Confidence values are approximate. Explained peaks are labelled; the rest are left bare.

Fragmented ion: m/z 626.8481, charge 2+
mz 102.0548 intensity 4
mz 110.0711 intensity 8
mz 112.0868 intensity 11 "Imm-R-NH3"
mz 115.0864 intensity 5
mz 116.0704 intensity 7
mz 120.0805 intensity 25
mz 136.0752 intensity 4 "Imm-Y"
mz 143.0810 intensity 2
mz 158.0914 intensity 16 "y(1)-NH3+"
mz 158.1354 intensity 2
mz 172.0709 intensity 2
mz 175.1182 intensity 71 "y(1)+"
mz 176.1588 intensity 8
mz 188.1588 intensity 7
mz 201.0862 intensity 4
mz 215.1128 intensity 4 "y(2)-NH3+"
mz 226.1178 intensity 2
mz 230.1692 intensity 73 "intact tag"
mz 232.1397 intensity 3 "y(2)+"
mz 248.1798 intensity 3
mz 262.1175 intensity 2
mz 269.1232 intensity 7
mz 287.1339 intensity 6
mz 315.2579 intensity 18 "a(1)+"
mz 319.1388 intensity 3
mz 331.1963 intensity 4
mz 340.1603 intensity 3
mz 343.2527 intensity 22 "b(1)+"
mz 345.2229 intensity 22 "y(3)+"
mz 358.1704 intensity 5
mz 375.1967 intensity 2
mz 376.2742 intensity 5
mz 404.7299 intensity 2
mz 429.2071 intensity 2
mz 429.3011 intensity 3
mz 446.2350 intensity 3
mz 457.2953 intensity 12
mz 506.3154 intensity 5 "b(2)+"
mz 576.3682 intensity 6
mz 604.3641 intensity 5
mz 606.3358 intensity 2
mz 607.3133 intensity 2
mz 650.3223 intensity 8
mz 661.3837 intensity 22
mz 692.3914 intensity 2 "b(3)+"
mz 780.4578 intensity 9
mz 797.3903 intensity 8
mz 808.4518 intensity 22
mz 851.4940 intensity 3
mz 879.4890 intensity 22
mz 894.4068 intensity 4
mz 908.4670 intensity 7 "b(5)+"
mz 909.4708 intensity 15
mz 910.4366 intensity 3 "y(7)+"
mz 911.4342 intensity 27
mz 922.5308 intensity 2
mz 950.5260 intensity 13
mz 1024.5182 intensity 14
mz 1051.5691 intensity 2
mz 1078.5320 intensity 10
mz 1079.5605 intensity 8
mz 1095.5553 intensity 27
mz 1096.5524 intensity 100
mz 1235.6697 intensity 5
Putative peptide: (+229.16)-IYWTDIGR, 0.99
Formula: C56[13C]4H90N13[15N]O15
Theoretical neutral mass: 1251.6815 Da
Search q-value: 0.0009
Precursor neutral mass: 1251.682 Da
Residues whose order the peaks leave open: T4-D5

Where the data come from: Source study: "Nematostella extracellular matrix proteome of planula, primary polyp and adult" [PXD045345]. The material is from Nematostella vectensis. The protein sample was treated with trypsin for digestion. Instrument = Q Exactive.